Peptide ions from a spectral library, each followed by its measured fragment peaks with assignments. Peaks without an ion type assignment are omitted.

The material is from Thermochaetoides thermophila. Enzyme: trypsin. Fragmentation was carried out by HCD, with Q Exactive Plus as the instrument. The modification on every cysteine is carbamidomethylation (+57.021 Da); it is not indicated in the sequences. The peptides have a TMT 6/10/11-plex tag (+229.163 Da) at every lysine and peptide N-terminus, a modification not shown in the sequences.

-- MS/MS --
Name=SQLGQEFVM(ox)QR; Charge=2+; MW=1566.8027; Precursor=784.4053
120.080, 1.2 [imm. F]; 175.119, 4.7 [y1]; 230.170, 8.7 [intact tag]
286.150, 3.3 [y2-NH3]; 289.207, 1.1 [a1]; 303.176, 1.4 [y2]
317.201, 2.9 [b1]; 386.213, 1.0 [y3-CH4SO]; 417.265, 1.0 [a2]
445.260, 4.8 [b2]; 530.350, 1.4 [a3]; 549.283, 1.2 [y4]
558.343, 3.2 [b3]; 615.366, 1.9 [b4]; 632.348, 2.0 [y5-CH4SO]
752.408, 100.0 [parent-CH4SO²⁺]; 775.403, 3.0 [parent-H2O²⁺]; 844.470, 1.1 [a6]
872.466, 7.3 [b6]; 946.471, 5.3 [y8-CH4SO]; 991.539, 2.9 [a7]
1010.474, 1.4 [y8]; 1019.533, 6.0 [b7]; 1059.552, 2.0 [y9-CH4SO]
1090.608, 6.2 [a8]; 1118.603, 4.2 [b8]; 1123.550, 1.0 [y9]
1187.618, 2.1 [y10-CH4SO]; 1201.644, 1.4 [b9-CH4SO]
Match probability: 99%

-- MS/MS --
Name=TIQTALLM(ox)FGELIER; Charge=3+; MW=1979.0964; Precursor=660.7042
120.080, 10.5 [imm. F]; 175.119, 12.4 [y1]; 230.170, 5.4 [intact tag]
261.126, 4.9 [LM(ox) internal]; 267.115, 5.6 [M(ox)F-CO internal]; 287.134, 3.0 [y2-NH3]
295.110, 2.6 [M(ox)F internal]; 300.154, 2.9 [GEL internal]; 304.161, 7.8 [y2]
331.217, 3.6 [b1]; 334.138, 3.6 [FGE internal]; 417.244, 7.7 [y3]
444.300, 10.5 [b2]; 530.330, 12.4 [y4]; 572.359, 17.6 [b3]
639.373, 7.6 [parent-CH4SO³⁺]; 655.397, 19.2 [b4-H2O]; 673.407, 29.8 [b4]
716.391, 49.3 [y6]; 716.448, 3.6 [a5]; 726.436, 7.2 [b5-H2O]
744.444, 100.0 [b5]; 829.534, 4.1 [a6]; 857.528, 77.9 [b6]
863.460, 68.6 [y7]; 946.497, 39.6 [y8-CH4SO]; 970.612, 15.4 [b7]
1010.495, 27.8 [y8]; 1059.581, 20.8 [y9-CH4SO]; 1117.643, 4.3 [b8]
1123.577, 10.7 [y9]; 1172.670, 6.9 [y10-CH4SO]; 1236.659, 3.0 [y10]
Match probability: 99%